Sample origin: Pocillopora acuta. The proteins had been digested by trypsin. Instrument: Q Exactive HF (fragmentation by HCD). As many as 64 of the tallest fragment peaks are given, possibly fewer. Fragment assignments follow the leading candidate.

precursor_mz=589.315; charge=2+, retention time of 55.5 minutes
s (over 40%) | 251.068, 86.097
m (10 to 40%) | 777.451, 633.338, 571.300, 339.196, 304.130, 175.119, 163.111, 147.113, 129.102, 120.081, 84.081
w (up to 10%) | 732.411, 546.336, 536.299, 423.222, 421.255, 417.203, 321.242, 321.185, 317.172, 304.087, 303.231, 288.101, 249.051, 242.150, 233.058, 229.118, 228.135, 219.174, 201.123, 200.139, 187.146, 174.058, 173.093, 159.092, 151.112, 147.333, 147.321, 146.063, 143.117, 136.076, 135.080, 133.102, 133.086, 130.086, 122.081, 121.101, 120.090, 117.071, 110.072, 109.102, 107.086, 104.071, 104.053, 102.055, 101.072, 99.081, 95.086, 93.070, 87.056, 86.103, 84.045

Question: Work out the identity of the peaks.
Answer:
m/z 86.097: immonium L/I
m/z 120.081: immonium F
m/z 129.102: y1-H2O+
m/z 777.451: y7+
m/z 84.081: immonium K-NH3
m/z 147.113: y1+
m/z 174.058: b1+
m/z 288.101: b2+
m/z 87.056: immonium N
m/z 130.086: y1-NH3+
m/z 423.222: y3+
m/z 84.045: immonium E-H2O
m/z 146.063: a1+
m/z 242.150: internal-LGA
m/z 102.055: immonium E
m/z 104.053: immonium M

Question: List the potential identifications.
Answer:
#1 [Acetyl]-MNLGAILFEK (99%)

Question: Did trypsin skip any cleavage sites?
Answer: Count: 0.